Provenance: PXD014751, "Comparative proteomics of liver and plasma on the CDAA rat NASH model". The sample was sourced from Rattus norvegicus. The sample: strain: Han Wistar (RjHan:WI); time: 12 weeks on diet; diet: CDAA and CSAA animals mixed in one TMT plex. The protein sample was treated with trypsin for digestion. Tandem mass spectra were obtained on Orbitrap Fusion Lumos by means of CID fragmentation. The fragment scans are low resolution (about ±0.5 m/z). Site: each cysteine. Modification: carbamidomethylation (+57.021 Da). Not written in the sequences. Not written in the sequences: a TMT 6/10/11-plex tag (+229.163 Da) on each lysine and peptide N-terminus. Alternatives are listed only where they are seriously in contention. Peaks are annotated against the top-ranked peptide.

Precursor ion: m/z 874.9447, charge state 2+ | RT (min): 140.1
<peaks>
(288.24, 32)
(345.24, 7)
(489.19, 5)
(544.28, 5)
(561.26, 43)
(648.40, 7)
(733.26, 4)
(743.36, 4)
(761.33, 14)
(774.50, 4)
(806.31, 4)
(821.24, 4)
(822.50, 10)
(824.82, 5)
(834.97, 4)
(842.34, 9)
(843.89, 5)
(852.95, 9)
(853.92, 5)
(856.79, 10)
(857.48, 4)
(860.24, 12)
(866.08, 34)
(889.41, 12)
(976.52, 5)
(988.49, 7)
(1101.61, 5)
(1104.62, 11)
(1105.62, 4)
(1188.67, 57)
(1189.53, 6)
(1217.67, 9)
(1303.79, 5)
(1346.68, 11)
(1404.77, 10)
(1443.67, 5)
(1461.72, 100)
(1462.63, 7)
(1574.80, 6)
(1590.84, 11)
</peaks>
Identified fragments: {"y2": 288.24, "y8": 988.49, "y9": 1101.61, "y10": 1188.67, "y11": 1303.79, "y12": 1404.77, "b1": 345.24, "b3": 561.26, "b4": 648.40, "b5": 761.33, "b6": 889.41, "b7": 976.52, "b8": 1104.62, "b9": 1217.67, "b10": 1346.68, "b11": 1461.72, "b12": 1574.80, "b3-NH3": 544.28, "b5-H2O": 743.36, "b11-H2O": 1443.67, "parent-H2O++": 866.08, "b8 isotope": 1105.62, "y10 isotope": 1189.53, "b11 isotope": 1462.63}
Rank 1: DTDSLQSQIEDIR
Estimated confidence: secure, 99%
Modifications: only the fixed ones
Precursor error: -2.4 ppm
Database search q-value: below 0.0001
Species: Rattus norvegicus
Measured neutral mass: 1747.875 Da